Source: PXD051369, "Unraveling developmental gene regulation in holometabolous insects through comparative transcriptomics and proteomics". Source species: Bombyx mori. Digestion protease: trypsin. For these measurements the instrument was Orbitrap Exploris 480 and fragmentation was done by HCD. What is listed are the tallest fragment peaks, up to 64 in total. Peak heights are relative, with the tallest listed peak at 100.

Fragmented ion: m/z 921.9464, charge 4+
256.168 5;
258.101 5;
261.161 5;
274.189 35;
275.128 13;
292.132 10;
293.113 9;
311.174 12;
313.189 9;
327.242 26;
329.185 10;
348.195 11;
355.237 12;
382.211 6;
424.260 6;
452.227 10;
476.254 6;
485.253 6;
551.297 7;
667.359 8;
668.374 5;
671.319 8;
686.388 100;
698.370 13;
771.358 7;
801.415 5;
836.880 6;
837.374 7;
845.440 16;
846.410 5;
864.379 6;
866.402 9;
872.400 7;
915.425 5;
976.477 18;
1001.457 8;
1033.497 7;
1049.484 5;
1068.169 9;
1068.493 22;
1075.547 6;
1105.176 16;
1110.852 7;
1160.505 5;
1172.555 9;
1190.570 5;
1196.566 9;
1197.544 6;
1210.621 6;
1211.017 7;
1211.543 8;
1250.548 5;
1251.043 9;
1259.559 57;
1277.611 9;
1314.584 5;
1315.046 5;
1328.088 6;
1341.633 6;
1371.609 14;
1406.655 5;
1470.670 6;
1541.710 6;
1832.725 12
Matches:
1. VAAIQSIFISHPTGEMMQAMAEMTH(cam)NDPSVEVR [low, 60%]
2. VAAIQSIFISHPTGEMMQAMAEM(cam)THNDPSVEVR [very low, 15%]
3. none of these [very low, 25%]
Localization is not certain.
Peaks accounted for, taking the likeliest candidate:
256.168 5 "int(AAI)";
258.101 5 "unknown";
261.161 5 "int(IF)";
274.189 35 "y2";
275.128 13 "unknown";
292.132 10 "unknown";
293.113 9 "unknown";
311.174 12 "int(IQS-H2O)";
313.189 9 "int(AIQ)";
327.242 26 "a4";
329.185 10 "int(IQS)";
348.195 11 "int(SIF)";
355.237 12 "b4";
382.211 6 "unknown";
424.260 6 "unknown";
452.227 10 "unknown";
476.254 6 "int(QSIF)";
485.253 6 "int(FISH)";
551.297 7 "unknown";
667.359 8 "unknown";
668.374 5 "y6-H2O";
671.319 8 "y11 2+";
686.388 100 "y6";
698.370 13 "unknown";
771.358 7 "y13 2+";
801.415 5 "y7";
836.880 6 "y14 2+";
837.374 7 "y14 2+ isotope";
845.440 16 "unknown";
846.410 5 "unknown";
864.379 6 "unknown";
866.402 9 "unknown";
872.400 7 "y15 2+";
915.425 5 "unknown";
976.477 18 "unknown";
1001.457 8 "y26 3+";
1033.497 7 "unknown";
1049.484 5 "unknown";
1068.169 9 "y28 3+";
1068.493 22 "unknown";
1075.547 6 "unknown";
1105.176 16 "unknown";
1110.852 7 "y29 3+";
1160.505 5 "y20 2+";
1172.555 9 "b22 2+";
1190.570 5 "unknown";
1196.566 9 "unknown";
1197.544 6 "unknown";
1210.621 6 "unknown";
1211.017 7 "y21 2+";
1211.543 8 "unknown";
1250.548 5 "y22-H2O 2+";
1251.043 9 "y22-NH3 2+";
1259.559 57 "y22 2+";
1277.611 9 "unknown";
1314.584 5 "unknown";
1315.046 5 "unknown";
1328.088 6 "y23 2+";
1341.633 6 "y11";
1371.609 14 "y24 2+";
1406.655 5 "unknown";
1470.670 6 "y12";
1541.710 6 "y13";
1832.725 12 "unknown"